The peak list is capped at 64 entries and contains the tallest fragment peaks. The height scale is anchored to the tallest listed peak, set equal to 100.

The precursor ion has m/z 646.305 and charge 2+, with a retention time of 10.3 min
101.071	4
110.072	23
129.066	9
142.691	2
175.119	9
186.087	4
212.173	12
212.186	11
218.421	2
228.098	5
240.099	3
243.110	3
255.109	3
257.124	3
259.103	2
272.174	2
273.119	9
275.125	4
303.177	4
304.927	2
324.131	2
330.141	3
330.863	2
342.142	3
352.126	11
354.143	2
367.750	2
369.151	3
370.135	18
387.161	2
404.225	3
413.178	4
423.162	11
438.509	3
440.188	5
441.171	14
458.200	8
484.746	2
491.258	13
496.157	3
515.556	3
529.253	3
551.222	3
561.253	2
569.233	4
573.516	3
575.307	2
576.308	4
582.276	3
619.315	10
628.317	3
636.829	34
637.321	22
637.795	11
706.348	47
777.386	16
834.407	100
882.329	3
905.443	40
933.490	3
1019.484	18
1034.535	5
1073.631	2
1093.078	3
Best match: GAGSNAGASQSTQR (confidence 0.99)
Formula: C48H82N20O22
Matched intensity: 63%
Organism: Homo sapiens
Neutral mass: 1290.595 Da
Stretches of unproven order: G1-A2
Identified fragments:
101.071	4 (a2)
110.072	23 (n/a)
129.066	9 (b2)
142.691	2 (n/a)
175.119	9 (y1)
186.087	4 (b3)
212.173	12 (n/a)
212.186	11 (n/a)
218.421	2 (n/a)
228.098	5 (n/a)
240.099	3 (n/a)
243.110	3 (int NAG)
255.109	3 (b4-H2O)
257.124	3 (n/a)
259.103	2 (int GSN)
272.174	2 (n/a)
273.119	9 (b4)
275.125	4 (n/a)
303.177	4 (y2)
304.927	2 (n/a)
324.131	2 (n/a)
330.141	3 (int AGSN)
330.863	2 (n/a)
342.142	3 (n/a)
352.126	11 (n/a)
354.143	2 (n/a)
367.750	2 (n/a)
369.151	3 (b5-H2O)
370.135	18 (b5-NH3)
387.161	2 (b5)
404.225	3 (y3)
413.178	4 (n/a)
423.162	11 (n/a)
438.509	3 (n/a)
440.188	5 (b6-H2O)
441.171	14 (b6-NH3)
458.200	8 (b6)
484.746	2 (n/a)
491.258	13 (y4)
496.157	3 (n/a)
515.556	3 (n/a)
529.253	3 (n/a)
551.222	3 (n/a)
561.253	2 (n/a)
569.233	4 (b8-NH3)
573.516	3 (n/a)
575.307	2 (n/a)
576.308	4 (n/a)
582.276	3 (y12++)
619.315	10 (y5)
628.317	3 (n/a)
636.829	34 (n/a)
637.321	22 (n/a)
637.795	11 (p-NH3++)
706.348	47 (y6)
777.386	16 (y7)
834.407	100 (y8)
882.329	3 (n/a)
905.443	40 (y9)
933.490	3 (n/a)
1019.484	18 (y10)
1034.535	5 (n/a)
1073.631	2 (n/a)
1093.078	3 (n/a)

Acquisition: organism=Homo sapiens. Experimental condition: strain: U2OS; material: cells; method: Q Exactive HF; fraction: F1. The enzyme used for digestion was trypsin. Fragmentation method: HCD.